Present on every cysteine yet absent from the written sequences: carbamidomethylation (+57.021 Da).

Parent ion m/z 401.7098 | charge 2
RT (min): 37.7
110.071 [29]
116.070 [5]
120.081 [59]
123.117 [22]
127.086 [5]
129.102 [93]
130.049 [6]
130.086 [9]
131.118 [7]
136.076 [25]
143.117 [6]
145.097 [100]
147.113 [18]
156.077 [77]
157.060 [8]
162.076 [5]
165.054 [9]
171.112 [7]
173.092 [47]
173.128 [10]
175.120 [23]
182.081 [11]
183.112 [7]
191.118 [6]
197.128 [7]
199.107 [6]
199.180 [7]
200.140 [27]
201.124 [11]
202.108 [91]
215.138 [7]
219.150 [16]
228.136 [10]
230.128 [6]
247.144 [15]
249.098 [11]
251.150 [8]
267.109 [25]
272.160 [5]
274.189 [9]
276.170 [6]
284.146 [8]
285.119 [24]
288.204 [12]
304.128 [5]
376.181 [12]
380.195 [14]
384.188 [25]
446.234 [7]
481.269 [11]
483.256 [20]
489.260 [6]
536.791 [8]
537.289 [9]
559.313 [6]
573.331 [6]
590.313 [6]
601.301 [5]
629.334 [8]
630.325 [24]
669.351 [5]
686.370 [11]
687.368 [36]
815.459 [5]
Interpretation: TAFVVEH (confidence 0.99)
Mods: none
Formula: C37H55N9O11
Theoretical neutral mass: 801.4021 Da
Mass error: +3.7 ppm
Backbone bonds with an ion: 5 of 6
From protein: ATP-binding cassette sub-family E member 1 isoform X1 (abce1, A0AC58IJC2)
Location: 514-520
Species: Danio rerio
Specificity: one end was not made by the enzyme
Order not fixed by the main ion series: T1-A2
Peak identities: immonium H at 110.071, immonium F at 120.081, a2+ at 145.097, y1+ at 156.077, b2+ at 173.092, y2-H2O+ at 267.109, y2+ at 285.119, y3+ at 384.188, y4+ at 483.256, b6-H2O+ at 629.334, y5+ at 630.325

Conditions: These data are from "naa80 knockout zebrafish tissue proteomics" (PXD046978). Sampled organism(s): Danio rerio. The sample: material: gut; genotype: wild type. The peptides come from proteins digested with trypsin. MS instrument: Orbitrap Exploris 480 | fragmentation: HCD.